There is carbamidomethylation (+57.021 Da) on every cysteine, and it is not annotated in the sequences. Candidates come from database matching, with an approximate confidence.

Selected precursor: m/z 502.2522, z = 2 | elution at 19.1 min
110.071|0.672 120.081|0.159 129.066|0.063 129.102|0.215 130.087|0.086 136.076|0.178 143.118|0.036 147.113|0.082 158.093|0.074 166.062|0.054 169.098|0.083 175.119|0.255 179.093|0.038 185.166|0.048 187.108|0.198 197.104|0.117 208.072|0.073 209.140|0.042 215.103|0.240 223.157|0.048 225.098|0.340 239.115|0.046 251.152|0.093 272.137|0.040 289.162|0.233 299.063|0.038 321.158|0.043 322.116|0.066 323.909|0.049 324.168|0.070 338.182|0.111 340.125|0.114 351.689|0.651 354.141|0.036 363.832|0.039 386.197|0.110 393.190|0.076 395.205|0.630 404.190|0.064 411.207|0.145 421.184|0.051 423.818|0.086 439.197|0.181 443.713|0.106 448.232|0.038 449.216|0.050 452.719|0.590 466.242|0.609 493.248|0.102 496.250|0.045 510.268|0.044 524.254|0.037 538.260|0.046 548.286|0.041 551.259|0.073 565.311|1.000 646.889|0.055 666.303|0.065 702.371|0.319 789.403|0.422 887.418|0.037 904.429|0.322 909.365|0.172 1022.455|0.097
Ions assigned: imm H at 110.071, imm Y at 136.076, y1-NH3+ at 158.093, y1+ at 175.119, a2+ at 187.108, internal SH-CO at 197.104, b2+ at 215.103, internal SH at 225.098, y2-NH3+ at 321.158, internal DSH-H2O at 322.116, internal SHV at 324.168, y2+ at 338.182, internal DSH at 340.125, y5++ at 351.689, y6-H2O++ at 386.197, y6++ at 395.205, b4-H2O+ at 421.184, b4+ at 439.197, y7-H2O++ at 443.713, y3-H2O+ at 448.232, y3-NH3+ at 449.216, y7++ at 452.719, y3+ at 466.242, prec-H2O++ at 493.248, a5+ at 510.268, b5+ at 538.260, y4-NH3+ at 548.286, y4+ at 565.311, y5+ at 702.371, y6+ at 789.403, y7+ at 904.429
Possible sequences:
* VDSHVQYR (prob. 99%)
Modified residues: none
Theoretical neutral mass: 1002.4883 Da
Error: +1.5 ppm
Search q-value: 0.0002
Precursor neutral mass: 1002.490 Da

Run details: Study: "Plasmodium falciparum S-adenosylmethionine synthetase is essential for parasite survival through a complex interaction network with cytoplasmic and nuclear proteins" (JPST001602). Conditions of this sample: organism: Plasmodium falciparum; strain: NF54; extract: streptavidin pull-down of biotinylated proteins; method: nanoLC-MS/MS Orbitrap Exploris 480 DDA positive mode. The proteins were cleaved with trypsin. Precursors were fragmented using HCD.